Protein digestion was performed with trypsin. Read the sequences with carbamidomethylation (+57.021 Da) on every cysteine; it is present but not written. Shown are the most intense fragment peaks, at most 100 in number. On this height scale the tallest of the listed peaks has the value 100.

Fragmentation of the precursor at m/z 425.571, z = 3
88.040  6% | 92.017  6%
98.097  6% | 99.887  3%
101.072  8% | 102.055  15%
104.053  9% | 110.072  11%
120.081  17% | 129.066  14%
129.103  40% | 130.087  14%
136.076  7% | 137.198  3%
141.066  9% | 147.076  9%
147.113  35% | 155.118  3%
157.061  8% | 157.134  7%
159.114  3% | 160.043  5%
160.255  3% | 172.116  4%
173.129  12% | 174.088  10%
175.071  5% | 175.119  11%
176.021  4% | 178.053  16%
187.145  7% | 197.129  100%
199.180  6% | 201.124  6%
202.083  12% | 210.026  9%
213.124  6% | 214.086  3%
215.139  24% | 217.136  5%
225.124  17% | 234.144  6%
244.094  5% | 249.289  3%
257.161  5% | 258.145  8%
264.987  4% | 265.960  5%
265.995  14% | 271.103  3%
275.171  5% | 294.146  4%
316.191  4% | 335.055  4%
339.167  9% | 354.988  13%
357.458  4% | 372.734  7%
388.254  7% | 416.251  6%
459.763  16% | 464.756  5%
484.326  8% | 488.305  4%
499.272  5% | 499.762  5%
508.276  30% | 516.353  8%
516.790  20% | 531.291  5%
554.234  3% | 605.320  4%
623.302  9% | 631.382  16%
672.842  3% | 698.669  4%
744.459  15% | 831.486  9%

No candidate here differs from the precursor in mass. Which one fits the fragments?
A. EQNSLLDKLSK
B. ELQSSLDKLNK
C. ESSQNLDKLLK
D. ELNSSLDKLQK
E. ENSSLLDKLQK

ELNSSLDKLQK (D). Matched b and y ions per candidate: 2 for A, 2 for B, 2 for C, 12 for D and 9 for E.

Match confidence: very high
Assigned peaks:
88.04	imm D
101.07	imm Q
102.06	a1
129.10	y1-H2O
130.09	y1-NH3
147.11	y1
215.14	a2
225.12	b2-H2O
257.16	y2-H2O
258.15	y2-NH3
275.17	y2
316.19	y5^2
339.17	b3-H2O
372.73	y6^2
388.25	y3
416.25	y7^2
459.76	y8^2
508.28	y9-NH3^2
516.35	y4
516.79	y9^2
631.38	y5
744.46	y6
831.49	y7